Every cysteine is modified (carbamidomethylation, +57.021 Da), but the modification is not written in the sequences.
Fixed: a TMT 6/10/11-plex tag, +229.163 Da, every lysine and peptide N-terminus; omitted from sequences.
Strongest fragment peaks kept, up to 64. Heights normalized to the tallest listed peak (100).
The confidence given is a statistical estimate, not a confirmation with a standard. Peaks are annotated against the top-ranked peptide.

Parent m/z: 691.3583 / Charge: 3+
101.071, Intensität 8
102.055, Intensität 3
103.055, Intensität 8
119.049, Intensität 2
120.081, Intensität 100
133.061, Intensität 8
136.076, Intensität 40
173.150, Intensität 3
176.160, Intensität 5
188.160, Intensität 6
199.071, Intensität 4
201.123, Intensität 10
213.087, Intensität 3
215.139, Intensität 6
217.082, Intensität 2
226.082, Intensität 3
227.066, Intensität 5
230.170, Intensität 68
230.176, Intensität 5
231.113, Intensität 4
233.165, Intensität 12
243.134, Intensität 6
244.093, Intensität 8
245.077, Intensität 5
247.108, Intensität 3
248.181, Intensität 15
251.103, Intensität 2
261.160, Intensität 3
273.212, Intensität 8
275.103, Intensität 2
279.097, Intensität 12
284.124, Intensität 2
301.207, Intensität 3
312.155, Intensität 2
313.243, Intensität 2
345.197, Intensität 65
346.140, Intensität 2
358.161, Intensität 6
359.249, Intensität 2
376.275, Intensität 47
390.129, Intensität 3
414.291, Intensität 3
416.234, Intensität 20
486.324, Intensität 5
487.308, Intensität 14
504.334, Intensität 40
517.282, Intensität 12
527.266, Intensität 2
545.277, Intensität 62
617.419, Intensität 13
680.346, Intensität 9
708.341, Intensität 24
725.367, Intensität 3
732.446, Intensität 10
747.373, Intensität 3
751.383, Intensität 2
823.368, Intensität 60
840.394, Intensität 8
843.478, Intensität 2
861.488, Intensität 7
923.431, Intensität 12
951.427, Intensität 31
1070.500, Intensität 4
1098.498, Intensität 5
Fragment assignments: 376.275 y1 +K, 504.334 y2 +Q, 617.419 y3 +I, 732.446 y4 +D, 861.488 y5 +E, 345.197 b1 +N[Deamidated], 416.234 b2 +A, 545.277 b3 +E, 708.341 b4 +Y, 823.368 b5 +D, 951.427 b6 +Q, 1098.498 b7 +F, 359.249 y1-NH3, 486.324 y2-H2O, 487.308 y2-NH3, 843.478 y5-H2O, 527.266 b3-H2O, 517.282 a3, 680.346 a4, 923.431 a6, 1070.500 a7, 215.139 internal LE-CO, 217.082 internal ED-CO, 227.066 internal ED-H2O, 233.165 internal FL-CO, 243.134 internal LE, 244.093 internal DQ, 245.077 internal ED, 251.103 internal YD-CO, 261.160 internal FL, 279.097 internal YD, 358.161 internal LED, 101.071 immonium Q, 102.055 immonium E, 120.081 immonium F, 136.076 immonium Y, 230.170 cleaved tag
Interpretation: N[Deamidated]AEYDQFLEDIQK
Match probability: 99%
Mods: deamidation on N1; Theoretical neutral mass: 2071.0515 Da; Precursor error: +0.7 ppm; Matched intensity: 86%; Bonds covered: 12 of 12; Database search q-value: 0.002; Protein match: Cofilin/actin-depolymerizing factor homolog (tsr, P45594); Protein positions: 46-58; Taxon: Drosophila melanogaster; Observed mass: 2071.053 Da

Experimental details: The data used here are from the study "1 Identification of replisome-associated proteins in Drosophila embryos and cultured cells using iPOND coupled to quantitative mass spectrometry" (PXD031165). Taxonomy: Drosophila melanogaster. Recorded for this sample: material: whole embryos; time: 3-5 h after egg laying (post-MZT); extract: iPOND streptavidin pull-down of EdU-labelled nascent chromatin; multiplexed conditions: EdU pulse and thymidine chase replicates. Enzymatic digestion was performed using trypsin. Tandem mass spectra were obtained by HCD.